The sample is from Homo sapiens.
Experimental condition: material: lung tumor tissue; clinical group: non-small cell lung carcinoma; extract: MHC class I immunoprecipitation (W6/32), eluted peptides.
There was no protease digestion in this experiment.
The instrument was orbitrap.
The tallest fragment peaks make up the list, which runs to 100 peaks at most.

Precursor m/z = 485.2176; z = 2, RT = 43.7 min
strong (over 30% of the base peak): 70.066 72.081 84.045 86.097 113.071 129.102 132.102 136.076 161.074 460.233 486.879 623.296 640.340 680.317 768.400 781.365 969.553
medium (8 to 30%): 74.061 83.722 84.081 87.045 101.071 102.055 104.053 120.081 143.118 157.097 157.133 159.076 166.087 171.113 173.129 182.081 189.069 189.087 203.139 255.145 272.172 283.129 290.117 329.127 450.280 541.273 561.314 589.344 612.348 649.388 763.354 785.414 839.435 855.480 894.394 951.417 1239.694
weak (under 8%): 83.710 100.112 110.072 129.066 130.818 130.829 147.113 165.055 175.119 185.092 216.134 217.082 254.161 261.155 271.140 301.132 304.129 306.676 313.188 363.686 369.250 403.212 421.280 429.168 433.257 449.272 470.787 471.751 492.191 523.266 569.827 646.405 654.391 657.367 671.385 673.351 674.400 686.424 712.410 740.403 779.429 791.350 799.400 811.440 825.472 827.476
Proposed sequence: GMTGYGMPR
Probability: 99%
Close rivals: none in contention
Formula: C40H64N12O12S2; Calculated monoisotopic mass: 968.4208 Da; Precursor mass error: -0.2 ppm; Backbone bonds with an ion: 7 of 8; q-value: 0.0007; Stretches of unproven order: G1-M2
Explained peaks: 460.23 = y4+, 680.32 = y6+, 781.37 = y7+, 623.30 = y5+, 161.07 = a2+, 136.08 = imm. Y, 70.07 = imm. P, 189.07 = b2+, 74.06 = imm. T, 272.17 = y2+, 763.35 = y7-H2O+, 894.39 = y8-H2O+, 255.15 = y2-NH3+, 104.05 = imm. M, 329.13 = b4-H2O+, 290.12 = b3+, 492.19 = b5-H2O+, 403.21 = y3+, 175.12 = y1+, 254.16 = y2-H2O+